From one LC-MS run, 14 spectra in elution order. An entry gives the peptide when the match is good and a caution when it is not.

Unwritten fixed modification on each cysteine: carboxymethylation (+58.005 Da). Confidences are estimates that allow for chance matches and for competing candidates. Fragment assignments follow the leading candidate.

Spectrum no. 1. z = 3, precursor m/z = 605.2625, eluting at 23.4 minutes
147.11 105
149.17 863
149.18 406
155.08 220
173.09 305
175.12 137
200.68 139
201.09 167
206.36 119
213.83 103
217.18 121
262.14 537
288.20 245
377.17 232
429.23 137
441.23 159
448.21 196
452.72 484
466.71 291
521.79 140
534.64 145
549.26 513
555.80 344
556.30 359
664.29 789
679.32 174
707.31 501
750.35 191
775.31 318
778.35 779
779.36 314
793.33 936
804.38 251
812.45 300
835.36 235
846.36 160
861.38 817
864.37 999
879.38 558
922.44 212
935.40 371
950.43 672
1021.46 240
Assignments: y1 +K at 147.11 | y2 +D at 262.14 | y3 +D at 377.17 | y4 +A at 448.21 | y5 +T at 549.26 | y6 +D at 664.29 | y7 +E at 793.33 | y8 +A at 864.37 | y9 +A at 935.40 | b5 at 707.31 | b6 +A at 778.35 | b7 +T at 879.38 | b8 +A at 950.43 | b9 +A at 1021.46 | y7-H2O at 775.31 | y8-H2O at 846.36 | b7-H2O at 861.38 | b8-H2O++ at 466.71 | a6 at 750.35 | a8 at 922.44 | int. AT-H2O at 155.08 | int. AT at 173.09 | int. EA at 201.09
Best candidate: YREEEATAAEDTADDK
Estimated confidence: high
Theoretical neutral mass: 1812.7650 Da

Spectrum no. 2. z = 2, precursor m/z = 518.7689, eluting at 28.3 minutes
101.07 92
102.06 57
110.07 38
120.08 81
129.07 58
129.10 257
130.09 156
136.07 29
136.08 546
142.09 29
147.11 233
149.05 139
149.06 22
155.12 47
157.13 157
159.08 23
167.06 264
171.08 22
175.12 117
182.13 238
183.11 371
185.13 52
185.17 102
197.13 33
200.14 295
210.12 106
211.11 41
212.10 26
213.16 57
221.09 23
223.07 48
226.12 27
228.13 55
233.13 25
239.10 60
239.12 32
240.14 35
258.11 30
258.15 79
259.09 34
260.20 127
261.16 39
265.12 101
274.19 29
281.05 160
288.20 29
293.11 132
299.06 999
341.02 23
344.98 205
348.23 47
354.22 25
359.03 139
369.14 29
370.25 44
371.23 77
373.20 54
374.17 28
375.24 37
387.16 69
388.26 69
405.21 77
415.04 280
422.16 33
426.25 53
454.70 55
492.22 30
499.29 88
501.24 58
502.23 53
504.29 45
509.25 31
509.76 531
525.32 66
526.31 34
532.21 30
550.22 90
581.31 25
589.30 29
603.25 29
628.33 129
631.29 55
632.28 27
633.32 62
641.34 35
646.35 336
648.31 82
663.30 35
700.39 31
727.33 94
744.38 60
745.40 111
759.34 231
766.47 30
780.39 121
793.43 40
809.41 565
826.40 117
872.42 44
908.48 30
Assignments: y1 +K at 147.11 | y2 +I at 260.20 | y3 +Q at 388.26 | y5 +EE at 646.35 | y6 +Y at 809.41 | y6++ at 405.21 | y7 +V at 908.48 | b2 +QV at 228.13 | y1-H2O at 129.10 | y1-NH3 at 130.09 | y3-H2O at 370.25 | y3-NH3 at 371.23 | y4-H2O at 499.29 | y5-H2O at 628.33 | b2-H2O at 210.12 | b2-NH3 at 211.11 | b3-NH3 at 374.17 | b4-H2O at 502.23 | b6-H2O at 759.34 | b7-H2O at 872.42 | a1 at 101.07 | a2 at 200.14 | parent-H2O++ at 509.76 | int. YEE at 422.16 | int. YEEQ at 550.22 | imm E at 102.06 | imm Y at 136.08
Best candidate: QVYEEQIK
Estimated confidence: high
Theoretical neutral mass: 1035.5237 Da

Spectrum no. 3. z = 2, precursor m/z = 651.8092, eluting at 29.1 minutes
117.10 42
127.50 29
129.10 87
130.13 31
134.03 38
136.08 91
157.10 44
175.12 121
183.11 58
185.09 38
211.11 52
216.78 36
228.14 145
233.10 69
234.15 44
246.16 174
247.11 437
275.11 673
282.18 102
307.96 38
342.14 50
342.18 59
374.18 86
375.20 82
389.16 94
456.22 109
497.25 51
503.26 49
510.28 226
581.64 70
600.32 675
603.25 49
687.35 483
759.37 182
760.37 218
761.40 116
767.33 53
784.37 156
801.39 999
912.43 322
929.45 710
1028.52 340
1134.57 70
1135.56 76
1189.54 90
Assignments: y1 +R at 175.12 | y2 +A at 246.16 | y3 +E at 375.20 | y4 +Q at 503.26 | y5 +P at 600.32 | y6 +S at 687.35 | y7 +N at 801.39 | y8 +Q at 929.45 | y9 +V at 1028.52 | y10 +C at 1189.54 | b2 +LC at 275.11 | b3 +V at 374.18 | y7-NH3 at 784.37 | y8-NH3 at 912.43 | y8-H2O++ at 456.22 | a2 at 247.11 | int. SP-CO at 157.10 | int. SP at 185.09 | int. VQ at 228.14 | int. VQN at 342.18
Best candidate: LCVQNSPQEAR
Estimated confidence: high
Theoretical neutral mass: 1301.6034 Da

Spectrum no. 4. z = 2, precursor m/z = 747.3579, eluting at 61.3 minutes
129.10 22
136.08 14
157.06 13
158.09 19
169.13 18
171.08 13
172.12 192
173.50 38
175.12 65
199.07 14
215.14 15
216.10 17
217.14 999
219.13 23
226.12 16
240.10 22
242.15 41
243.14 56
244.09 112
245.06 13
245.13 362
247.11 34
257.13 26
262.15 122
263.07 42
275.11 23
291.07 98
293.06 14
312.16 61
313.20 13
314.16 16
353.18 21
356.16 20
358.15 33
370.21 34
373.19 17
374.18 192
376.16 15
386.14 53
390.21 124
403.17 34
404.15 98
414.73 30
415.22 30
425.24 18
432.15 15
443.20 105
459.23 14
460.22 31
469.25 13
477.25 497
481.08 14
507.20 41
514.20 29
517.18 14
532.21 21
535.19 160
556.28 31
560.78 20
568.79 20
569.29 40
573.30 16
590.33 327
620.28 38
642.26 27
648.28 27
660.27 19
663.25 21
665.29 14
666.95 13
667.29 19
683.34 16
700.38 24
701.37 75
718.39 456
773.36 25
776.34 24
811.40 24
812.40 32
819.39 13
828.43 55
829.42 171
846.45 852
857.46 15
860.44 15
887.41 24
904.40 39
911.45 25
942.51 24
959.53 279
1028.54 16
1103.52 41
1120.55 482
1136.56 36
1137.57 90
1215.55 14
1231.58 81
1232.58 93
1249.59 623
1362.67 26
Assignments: y1 +R at 175.12 | y2 +S at 262.15 | y3 +Q at 390.21 | y4 +S at 477.25 | y5 +L at 590.33 | y6 +Q at 718.39 | y7 +Q at 846.45 | y8 +I at 959.53 | y9 +C at 1120.55 | y9++ at 560.78 | y10 +E at 1249.59 | y11 +I at 1362.67 | b2 +MI at 245.13 | b3 +E at 374.18 | b4 +C at 535.19 | b5 +I at 648.28 | b6 +Q at 776.34 | b7 +Q at 904.40 | b10 +LSQ at 1232.58 | y1-NH3 at 158.09 | y3-NH3 at 373.19 | y4-H2O at 459.23 | y4-NH3 at 460.22 | y5-NH3 at 573.30 | y6-H2O at 700.38 | y6-NH3 at 701.37 | y7-H2O at 828.43 | y7-NH3 at 829.42 | y7-H2O++ at 414.73 | y7-NH3++ at 415.22 | y8-NH3 at 942.51 | y9-NH3 at 1103.52 | y10-H2O at 1231.58 | b3-H2O at 356.16 | b4-H2O at 517.18 | b10-NH3 at 1215.55 | a2 at 217.14 | a4 at 507.20 | a5 at 620.28 | int. IE-CO at 215.14 | int. SQ at 216.10 | int. IQ at 242.15 | int. IE at 243.14 | int. CI-CO at 247.11 | int. QQ at 257.13 | int. EC-CO at 263.07 | int. CI at 275.11 | int. EC at 291.07 | int. IQQ at 370.21 | int. IEC-H2O at 386.14 | int. CIQ at 403.17 | int. IEC at 404.15 | int. ECIQ at 532.21
Best candidate: MIECIQQLSQSR
Estimated confidence: high
Theoretical neutral mass: 1492.7014 Da

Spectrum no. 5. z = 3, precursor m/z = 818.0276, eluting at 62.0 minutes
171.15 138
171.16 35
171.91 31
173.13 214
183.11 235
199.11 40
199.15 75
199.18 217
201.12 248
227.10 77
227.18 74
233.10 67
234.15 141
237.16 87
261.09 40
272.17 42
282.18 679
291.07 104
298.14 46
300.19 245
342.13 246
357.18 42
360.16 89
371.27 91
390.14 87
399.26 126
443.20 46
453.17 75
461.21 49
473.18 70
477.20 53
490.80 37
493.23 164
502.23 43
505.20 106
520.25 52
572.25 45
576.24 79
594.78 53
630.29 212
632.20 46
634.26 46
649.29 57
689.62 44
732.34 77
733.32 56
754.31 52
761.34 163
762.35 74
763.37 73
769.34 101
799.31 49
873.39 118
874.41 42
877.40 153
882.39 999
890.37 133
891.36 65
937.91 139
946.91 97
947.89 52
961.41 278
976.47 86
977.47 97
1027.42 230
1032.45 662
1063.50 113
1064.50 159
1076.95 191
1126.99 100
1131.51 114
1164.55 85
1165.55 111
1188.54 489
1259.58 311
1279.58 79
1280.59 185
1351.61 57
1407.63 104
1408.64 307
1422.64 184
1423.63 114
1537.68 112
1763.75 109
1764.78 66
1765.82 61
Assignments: y2 +SK at 234.15 | y5 +GSD at 493.23 | y6 +H at 630.29 | y7 +M at 761.34 | y8 +E at 890.37 | y9 +A at 961.41 | y10 +A at 1032.45 | y11 +V at 1131.51 | y12 +G at 1188.54 | y12++ at 594.78 | y13 +A at 1259.58 | y14 +Y at 1422.64 | y15 +D at 1537.68 | y15++ at 769.34 | y17++ +PE at 882.39 | y18++ +E at 946.91 | y19++ +C at 1027.42 | y20++ +V at 1076.95 | b2 +VT at 201.12 | b3 +V at 300.19 | b4 +V at 399.26 | y17-H2O++ at 873.39 | y18-H2O++ at 937.91 | b2-H2O at 183.11 | b3-H2O at 282.18 | a2 at 173.13 | a4 at 371.27 | int. VV-CO at 171.15 | int. EP-CO at 199.11 | int. VV at 199.15 | int. EP at 227.10 | int. VC-CO at 233.10 | int. VC at 261.09 | int. CE at 291.07 | int. PED at 342.13 | int. VVC at 360.16 | int. VCE at 390.14 | int. TVVC at 461.21 | int. PEDY at 505.20 | int. PEDYA at 576.24
Best candidate: VTVVCEPEDYAGVAAEMHGSDSK
Estimated confidence: high
Theoretical neutral mass: 2451.0570 Da

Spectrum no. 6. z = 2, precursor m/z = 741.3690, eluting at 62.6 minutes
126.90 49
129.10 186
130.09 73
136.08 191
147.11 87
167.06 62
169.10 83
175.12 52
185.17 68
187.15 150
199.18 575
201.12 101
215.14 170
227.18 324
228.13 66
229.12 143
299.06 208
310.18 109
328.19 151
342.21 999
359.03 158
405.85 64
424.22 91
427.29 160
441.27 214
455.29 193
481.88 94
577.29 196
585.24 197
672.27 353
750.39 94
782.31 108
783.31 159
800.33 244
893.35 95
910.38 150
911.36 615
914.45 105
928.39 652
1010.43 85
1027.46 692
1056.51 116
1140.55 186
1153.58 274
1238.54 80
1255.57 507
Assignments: y1 +K at 147.11 | y2 +Y at 310.18 | y3 +N at 424.22 | y4 +C at 585.24 | y5 +S at 672.27 | y6 +Q at 800.33 | y7 +Q at 928.39 | y8 +V at 1027.46 | y9 +L at 1140.55 | y10 +D at 1255.57 | b2 +LL at 227.18 | b3 +D at 342.21 | b4 +L at 455.29 | y1-H2O at 129.10 | y1-NH3 at 130.09 | y6-H2O at 782.31 | y6-NH3 at 783.31 | y7-H2O at 910.38 | y7-NH3 at 911.36 | y8-NH3 at 1010.43 | y10-NH3 at 1238.54 | a2 at 199.18 | a4 at 427.29 | int. LD-CO at 201.12 | int. VQ at 228.13 | int. LD at 229.12 | int. DLV at 328.19 | int. LDLV at 441.27 | imm Y at 136.08
Best candidate: LLDLVQQSCNYK
Estimated confidence: high
Theoretical neutral mass: 1480.7232 Da

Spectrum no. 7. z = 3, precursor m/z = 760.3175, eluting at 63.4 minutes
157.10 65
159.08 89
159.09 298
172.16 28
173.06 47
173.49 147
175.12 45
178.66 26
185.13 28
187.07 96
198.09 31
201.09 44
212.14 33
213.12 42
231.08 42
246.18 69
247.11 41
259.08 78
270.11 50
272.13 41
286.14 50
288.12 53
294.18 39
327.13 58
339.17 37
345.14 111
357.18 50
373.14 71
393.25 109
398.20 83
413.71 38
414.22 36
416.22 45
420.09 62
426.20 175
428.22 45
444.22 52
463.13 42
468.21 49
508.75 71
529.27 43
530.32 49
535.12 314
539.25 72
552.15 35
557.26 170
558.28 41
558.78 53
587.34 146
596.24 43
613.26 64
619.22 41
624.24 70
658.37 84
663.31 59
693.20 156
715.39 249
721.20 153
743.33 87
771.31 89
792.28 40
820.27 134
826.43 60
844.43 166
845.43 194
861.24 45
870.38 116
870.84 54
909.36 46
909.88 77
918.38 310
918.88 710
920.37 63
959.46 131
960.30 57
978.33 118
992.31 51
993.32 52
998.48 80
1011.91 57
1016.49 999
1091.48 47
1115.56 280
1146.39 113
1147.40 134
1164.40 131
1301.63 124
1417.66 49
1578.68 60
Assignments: y2 +VK at 246.18 | y3 +F at 393.25 | y4 +H at 530.32 | y5 +G at 587.34 | y6 +A at 658.37 | y7 +G at 715.39 | y8 +E at 844.43 | y9 +D at 959.46 | y10 +G at 1016.49 | y10++ at 508.75 | y11 +V at 1115.56 | y11++ at 558.28 | y12 +W at 1301.63 | y16++ at 918.38 | b2 +VG at 157.10 | b9 at 978.33 | b10 +W at 1164.40 | y8-H2O at 826.43 | y8-H2O++ at 413.71 | y10-H2O at 998.48 | y16-H2O++ at 909.36 | y16-NH3++ at 909.88 | b5-H2O at 426.20 | b9-H2O at 960.30 | b10-H2O at 1146.39 | int. GT at 159.08 | int. GD at 173.06 | int. GE at 187.07 | int. PC-CO at 231.08 | int. PC at 259.08 | int. TGE-H2O at 270.11 | int. VGD at 272.13 | int. TGE at 288.12 | int. GTGE at 345.14 | int. DEGA at 373.14 | int. PCC at 420.09 | int. CDW at 463.13 | int. PCCD at 535.12 | int. PCCDW at 721.20 | int. PCCDWV at 820.27 | imm W at 159.09 | y11++ M+1 at 558.78 | b10-H2O M+1 at 1147.40
Best candidate: VGTGEPCCDWVGDEGAGHFVK
Estimated confidence: high
Theoretical neutral mass: 2277.9307 Da

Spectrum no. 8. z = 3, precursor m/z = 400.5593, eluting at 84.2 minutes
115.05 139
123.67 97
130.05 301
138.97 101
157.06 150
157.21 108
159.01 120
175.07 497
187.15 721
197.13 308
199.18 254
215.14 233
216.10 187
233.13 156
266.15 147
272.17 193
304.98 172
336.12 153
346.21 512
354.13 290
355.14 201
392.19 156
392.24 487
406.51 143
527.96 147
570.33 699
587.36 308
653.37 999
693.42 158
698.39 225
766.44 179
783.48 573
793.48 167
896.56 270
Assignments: y7 at 783.48 | y7++ at 392.24 | b2 +LT at 215.14 | y7-NH3 at 766.44 | b2-H2O at 197.13 | a2 at 187.15
Best candidate: LTSDDPLAVLR
Estimated confidence: low

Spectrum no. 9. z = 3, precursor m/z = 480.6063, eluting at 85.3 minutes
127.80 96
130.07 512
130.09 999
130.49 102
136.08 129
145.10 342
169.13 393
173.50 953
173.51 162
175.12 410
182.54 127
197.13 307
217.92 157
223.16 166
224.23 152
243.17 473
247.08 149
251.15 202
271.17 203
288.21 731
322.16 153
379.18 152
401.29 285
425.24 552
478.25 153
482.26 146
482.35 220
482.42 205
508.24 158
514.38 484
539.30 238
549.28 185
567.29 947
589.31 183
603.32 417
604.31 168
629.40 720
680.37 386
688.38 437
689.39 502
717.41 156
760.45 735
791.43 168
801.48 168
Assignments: y1 +R at 175.12 | y2 +L at 288.21 | y3 +L at 401.29 | y4 +L at 514.38 | y5 +D at 629.40 | y6 +M at 760.45 | b2 +HI at 251.15 | b6 at 567.29 | b7 +I at 680.37 | b5-H2O at 478.25 | b6-H2O at 549.28 | a2 at 223.16 | a6 at 539.30
Best candidate: HIGTSAIMDLLLR
Estimated confidence: high
Theoretical neutral mass: 1438.7966 Da

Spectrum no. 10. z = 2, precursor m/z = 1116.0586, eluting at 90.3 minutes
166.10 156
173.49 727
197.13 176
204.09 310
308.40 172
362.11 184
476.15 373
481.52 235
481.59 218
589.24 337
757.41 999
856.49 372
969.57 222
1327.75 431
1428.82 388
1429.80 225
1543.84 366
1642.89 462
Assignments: y7 at 757.41 | y8 +V at 856.49 | y9 +L at 969.57 | y13 at 1327.75 | y14 +T at 1428.82 | y15 +D at 1543.84 | y16 +V at 1642.89 | b5 at 476.15 | b6 +I at 589.24 | int. PV at 197.13
Best candidate: GGCEAIVDTGTSLLVGPVEEVK
Estimated confidence: fairly high
Theoretical neutral mass: 2230.1039 Da

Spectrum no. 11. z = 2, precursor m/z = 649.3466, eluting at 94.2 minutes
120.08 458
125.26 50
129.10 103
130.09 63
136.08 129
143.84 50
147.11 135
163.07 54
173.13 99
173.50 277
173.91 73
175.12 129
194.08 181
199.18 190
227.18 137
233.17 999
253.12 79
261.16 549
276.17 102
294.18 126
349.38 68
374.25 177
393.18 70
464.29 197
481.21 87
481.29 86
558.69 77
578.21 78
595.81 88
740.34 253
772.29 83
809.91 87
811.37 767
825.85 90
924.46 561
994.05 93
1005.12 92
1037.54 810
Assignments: y1 +K at 147.11 | y2 +F at 294.18 | y4 +GL at 464.29 | y6 +CD at 740.34 | y7 +A at 811.37 | y8 +L at 924.46 | y9 +L at 1037.54 | b2 +FI at 261.16 | b3 +L at 374.25 | y1-H2O at 129.10 | y1-NH3 at 130.09 | a2 at 233.17 | int. IL-CO at 199.18 | int. IL at 227.18 | imm F at 120.08
Best candidate: FILLACDGLFK
Estimated confidence: high
Theoretical neutral mass: 1296.6788 Da

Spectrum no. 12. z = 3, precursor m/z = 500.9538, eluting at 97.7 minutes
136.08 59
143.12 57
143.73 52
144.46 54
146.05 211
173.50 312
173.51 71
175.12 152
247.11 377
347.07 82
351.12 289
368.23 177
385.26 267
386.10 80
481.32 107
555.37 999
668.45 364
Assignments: y1 +R at 175.12 | y3 +PL at 385.26 | y5 +GL at 555.37 | y6 +L at 668.45 | y3-NH3 at 368.23 | y4-NH3 at 481.32
Best candidate: VSTALSCLLGLPLR
Estimated confidence: fairly high
Theoretical neutral mass: 1499.8381 Da

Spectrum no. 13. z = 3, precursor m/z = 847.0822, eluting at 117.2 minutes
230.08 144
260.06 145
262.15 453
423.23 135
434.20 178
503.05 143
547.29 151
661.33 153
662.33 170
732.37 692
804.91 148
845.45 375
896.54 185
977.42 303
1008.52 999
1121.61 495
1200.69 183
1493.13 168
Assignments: y2 +SR at 262.15 | y4 +GD at 434.20 | y5 +L at 547.29 | y6 +N at 661.33 | y7 +A at 732.37 | y8 +I at 845.45 | y8++ at 423.23 | y9 +Y at 1008.52 | y10 +L at 1121.61 | b10 at 977.42 | int. DN at 230.08
Best candidate: DGSTATCVLAVDNILYIANLGDSR
Estimated confidence: fairly high
Theoretical neutral mass: 2538.2272 Da

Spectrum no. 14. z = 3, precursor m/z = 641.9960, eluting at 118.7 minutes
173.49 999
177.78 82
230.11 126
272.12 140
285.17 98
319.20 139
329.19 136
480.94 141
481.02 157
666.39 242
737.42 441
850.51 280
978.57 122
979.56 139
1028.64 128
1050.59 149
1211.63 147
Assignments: y3 +ATK at 319.20 | y6 +SFL at 666.39 | y7 +A at 737.42 | y8 +L at 850.51 | y9 +E at 979.56 | y10 +A at 1050.59 | b3 +DGV at 272.12 | int. SAA at 230.11
Best candidate: DGVSAAVICAELASFLATK
Estimated confidence: fairly high
Theoretical neutral mass: 1922.9659 Da

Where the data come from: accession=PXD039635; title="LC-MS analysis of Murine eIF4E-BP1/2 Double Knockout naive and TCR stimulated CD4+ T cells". Sample: Mus musculus. Proteomes of naive CD4+ T cells from eIF4E-BP1/2 double knockout and wild type mice are compared before and after 48 h TCR stimulation. The design tests the effect of loss of the eIF4E-binding proteins and of T cell stimulation. Sample details: material: CD4+ T cells. Peptides were produced with trypsin as the protease. Spectra were acquired on Orbitrap Fusion.